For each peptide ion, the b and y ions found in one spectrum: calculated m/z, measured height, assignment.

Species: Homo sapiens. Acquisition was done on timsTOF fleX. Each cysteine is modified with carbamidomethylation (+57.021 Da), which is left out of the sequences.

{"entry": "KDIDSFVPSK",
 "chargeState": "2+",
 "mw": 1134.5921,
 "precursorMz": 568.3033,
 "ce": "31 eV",
 "MZ": [559.2722, 706.3406, 779.3934, 805.4091, 892.4775, 902.4618, 989.4938, 1007.5044],
 "rel": [5000, 6963, 4285, 1786, 5537, 1786, 5181, 10000],
 "assignment": ["b5", "b6", "y7", "b7", "y8", "b8", "b9", "y9"]}

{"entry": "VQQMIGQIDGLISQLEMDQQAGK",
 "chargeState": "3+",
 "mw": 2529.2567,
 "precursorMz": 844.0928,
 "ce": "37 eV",
 "MZ": [674.3323, 759.3851, 777.3560, 785.3975, 873.4406, 898.4815, 906.3986, 937.4698, 965.9806, 1013.5084, 1019.4826, 1022.5226, 1070.5299, 1088.0428, 1147.5413, 1152.0721, 1183.6140, 1234.5732, 1347.6573, 1383.7301],
 "rel": [1278, 862, 511, 320, 1661, 927, 3003, 2268, 2588, 1406, 10000, 3513, 3450, 1981, 415, 5942, 1725, 1757, 991, 383],
 "assignment": ["y12^2+", "y14^2+", "y7", "b7", "y16^2+", "b8", "y8", "y17^2+", "y18^2+", "b9", "y9", "y19^2+", "b10", "y20^2+", "y10", "y21^2+", "b11", "y11", "y12", "b13"]}

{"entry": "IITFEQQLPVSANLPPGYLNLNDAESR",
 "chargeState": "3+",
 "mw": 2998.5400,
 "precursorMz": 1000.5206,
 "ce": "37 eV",
 "MZ": [779.8966, 860.4512, 973.5353, 1014.0132, 1070.5881],
 "rel": [10000, 5556, 4889, 8666, 2222],
 "assignment": ["y14^2+", "b7", "b8", "y19^2+", "b9"]}

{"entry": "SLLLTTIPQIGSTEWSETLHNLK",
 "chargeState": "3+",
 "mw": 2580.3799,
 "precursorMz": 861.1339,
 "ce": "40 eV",
 "MZ": [725.4304, 920.4654, 941.5051, 977.0074, 1027.5312, 1078.0552, 1104.5809, 1134.5972, 1137.6877],
 "rel": [6626, 9502, 4250, 10000, 8252, 5376, 9248, 7002, 1250],
 "assignment": ["y6", "y16^2+", "y8", "y17^2+", "y18^2+", "y19^2+", "b20^2+", "y20^2+", "b11"]}

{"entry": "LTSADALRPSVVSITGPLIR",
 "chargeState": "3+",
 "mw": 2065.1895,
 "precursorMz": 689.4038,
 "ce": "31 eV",
 "MZ": [556.3090, 697.9276, 856.5251, 883.0201, 926.5362, 955.5935, 977.0600, 1012.5422, 1238.7467],
 "rel": [8394, 2142, 7144, 5713, 9644, 2678, 10000, 5537, 1786],
 "assignment": ["b11^2+", "y13^2+", "y8", "y17^2+", "y18^2+", "y9", "y19^2+", "b10", "y12"]}

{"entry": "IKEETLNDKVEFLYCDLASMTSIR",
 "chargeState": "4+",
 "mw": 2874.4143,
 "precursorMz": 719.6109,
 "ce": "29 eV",
 "MZ": [878.4764, 943.4731, 993.5034, 999.4799, 1056.0219, 1135.0565, 1200.5767],
 "rel": [1477, 3408, 1250, 7271, 10000, 5684, 3635],
 "assignment": ["y8", "b8", "y9", "b16^2+", "b17^2+", "b19^2+", "b20^2+"]}

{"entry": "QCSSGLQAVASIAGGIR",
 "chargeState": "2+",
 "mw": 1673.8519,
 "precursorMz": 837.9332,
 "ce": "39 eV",
 "MZ": [633.2661, 832.3618, 843.5047, 914.5418, 931.4302, 1002.4673, 1042.6003, 1089.4994, 1155.6844],
 "rel": [2913, 6709, 2913, 1772, 8481, 10000, 3418, 6074, 1393],
 "assignment": ["b6", "b8", "y9", "y10", "b9", "b10", "y11", "b11", "y12"]}

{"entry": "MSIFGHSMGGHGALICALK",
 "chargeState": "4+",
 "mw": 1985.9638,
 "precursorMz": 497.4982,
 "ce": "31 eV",
 "MZ": [503.2177, 536.2537, 760.3447, 828.4109, 828.8758, 845.4913, 982.5502, 1005.4281, 1039.5717, 1096.5931, 1227.6337],
 "rel": [4431, 1393, 4683, 5571, 6328, 6074, 10000, 4558, 6836, 7090, 2786],
 "assignment": ["b10^2+", "b5", "b7", "y16^2+", "b16^2+", "y8", "y9", "b10", "y10", "y11", "y12"]}

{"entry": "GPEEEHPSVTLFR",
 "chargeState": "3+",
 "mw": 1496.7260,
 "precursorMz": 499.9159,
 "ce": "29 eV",
 "MZ": [543.2905, 679.2682, 819.4723, 956.5312, 1085.5739],
 "rel": [5415, 10000, 2500, 5000, 8750],
 "assignment": ["y9^2+", "b6", "y7", "y8", "y9"]}

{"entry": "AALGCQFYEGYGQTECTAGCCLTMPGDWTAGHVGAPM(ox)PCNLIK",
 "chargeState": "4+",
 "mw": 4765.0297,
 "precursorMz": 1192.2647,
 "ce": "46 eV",
 "MZ": [911.4080, 941.9506, 988.4954, 1018.9877, 1040.4506, 1084.5079, 1116.5540, 1135.0317, 1191.5739, 1260.5354],
 "rel": [9155, 7607, 9297, 10000, 3804, 1831, 3804, 9575, 3521, 4507],
 "assignment": ["b8", "y17^2+", "y8", "y19^2+", "b9", "y20^2+", "y10", "y21^2+", "y22^2+", "b11"]}

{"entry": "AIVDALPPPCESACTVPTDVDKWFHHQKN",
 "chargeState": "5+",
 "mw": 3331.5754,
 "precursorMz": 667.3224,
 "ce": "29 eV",
 "MZ": [826.4024, 926.4604, 996.4799, 1006.4758, 1085.5104],
 "rel": [7061, 9805, 10000, 5688, 8037],
 "assignment": ["y13^2+", "y15^2+", "y7", "y16^2+", "y18^2+"]}

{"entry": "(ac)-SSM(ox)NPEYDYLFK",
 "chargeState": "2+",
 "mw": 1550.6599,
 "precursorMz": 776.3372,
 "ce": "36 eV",
 "MZ": [685.3555, 977.4615, 982.3458, 1074.5143, 1188.5571],
 "rel": [2037, 3518, 2037, 10000, 1543],
 "assignment": ["y5", "y7", "b8", "y8", "y9"]}

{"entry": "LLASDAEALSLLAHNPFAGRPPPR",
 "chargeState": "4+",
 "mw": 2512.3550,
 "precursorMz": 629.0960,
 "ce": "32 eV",
 "MZ": [715.3942, 871.9943, 907.5128, 972.0341, 1108.5822],
 "rel": [10000, 7183, 5825, 9321, 2233],
 "assignment": ["y13^2+", "y16^2+", "y17^2+", "y18^2+", "y21^2+"]}